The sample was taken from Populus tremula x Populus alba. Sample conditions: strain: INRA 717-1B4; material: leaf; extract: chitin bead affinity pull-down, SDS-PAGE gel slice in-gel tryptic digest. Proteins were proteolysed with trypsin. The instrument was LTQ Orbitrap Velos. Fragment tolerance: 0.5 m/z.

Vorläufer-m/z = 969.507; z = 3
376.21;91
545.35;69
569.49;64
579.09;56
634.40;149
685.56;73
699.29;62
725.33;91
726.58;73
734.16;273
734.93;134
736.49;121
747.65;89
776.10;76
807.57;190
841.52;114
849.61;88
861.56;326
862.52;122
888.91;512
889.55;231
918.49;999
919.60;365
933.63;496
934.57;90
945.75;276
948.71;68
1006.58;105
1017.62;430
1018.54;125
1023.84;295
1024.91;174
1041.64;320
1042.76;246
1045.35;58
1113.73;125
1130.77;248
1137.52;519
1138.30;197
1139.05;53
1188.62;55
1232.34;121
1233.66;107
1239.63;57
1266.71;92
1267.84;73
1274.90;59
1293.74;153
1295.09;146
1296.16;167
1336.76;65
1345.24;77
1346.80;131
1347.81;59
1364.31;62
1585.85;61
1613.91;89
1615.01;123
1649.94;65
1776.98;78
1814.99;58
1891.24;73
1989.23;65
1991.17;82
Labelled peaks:
918.49  y9
1137.52  b21^2
888.91  b16^2
933.63  y17^2
1017.62  y10
919.60  y9 13C
861.56  y8
1041.64  b10
1023.84  b19^2
945.75  b17^2
734.16  b14^2
1130.77  y11
1042.76  b10 13C
807.57  b15^2
1293.74  y12
634.40  y6
1295.09  b24^2
1113.73  y11-NH3
1018.54  y10 13C
862.52  y8 13C
841.52  b8
747.65  y14-H2O^2 or y7
1613.91  b15
1776.98  b16
1345.24  b25^2
1989.23  b18
Proposed sequence: LILSGELDSLPEQAFYLVGNIDEATAK (confidence 0.90)
PTMs: none
Molecular formula: C131H208N30O44
Calculated mass: 2905.4961 Da
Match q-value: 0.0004
Measured neutral mass: 2905.499 Da
Residues the ladder does not order: L1-D8, S9-L10, P11-A14, N20-I21, D22-A24, A26-K27